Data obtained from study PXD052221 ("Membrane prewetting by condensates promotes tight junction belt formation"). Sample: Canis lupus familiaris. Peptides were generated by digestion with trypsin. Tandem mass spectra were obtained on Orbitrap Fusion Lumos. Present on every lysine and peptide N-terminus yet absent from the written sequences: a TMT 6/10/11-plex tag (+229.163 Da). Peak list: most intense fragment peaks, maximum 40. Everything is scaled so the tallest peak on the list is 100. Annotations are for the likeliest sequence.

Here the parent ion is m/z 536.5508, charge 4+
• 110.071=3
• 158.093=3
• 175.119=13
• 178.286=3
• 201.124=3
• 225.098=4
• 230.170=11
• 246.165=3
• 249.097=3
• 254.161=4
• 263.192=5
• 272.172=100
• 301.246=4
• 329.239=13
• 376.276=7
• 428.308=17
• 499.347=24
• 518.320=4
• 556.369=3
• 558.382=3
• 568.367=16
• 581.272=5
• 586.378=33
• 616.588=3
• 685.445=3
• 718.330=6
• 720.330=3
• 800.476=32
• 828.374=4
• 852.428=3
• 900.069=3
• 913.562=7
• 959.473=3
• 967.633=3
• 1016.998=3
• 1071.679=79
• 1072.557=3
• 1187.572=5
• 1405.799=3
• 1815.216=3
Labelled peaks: y2 272.172, b4 586.378, b6 800.476, b3 499.347, b2 428.308, b4-H2O 568.367, b1 329.239, y1 175.119, tag ion 230.170, b7 913.562, internal HS 225.098, y2-H2O 254.161, a1 301.246, y1-NH3 158.093, y8 852.428, imm(H) 110.071, a4 558.382, b5 685.445
Best match: VVASVDLIQHSHAGLDPR
Estimated probability: 99%
PTMs: only the fixed ones | Formula: C91[13C]4H156N27[15N]O28 | Matched intensity: 65% | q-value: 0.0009 | Measured neutral mass: 2142.174 Da | Stretches of unproven order: I8-H10, S11-D16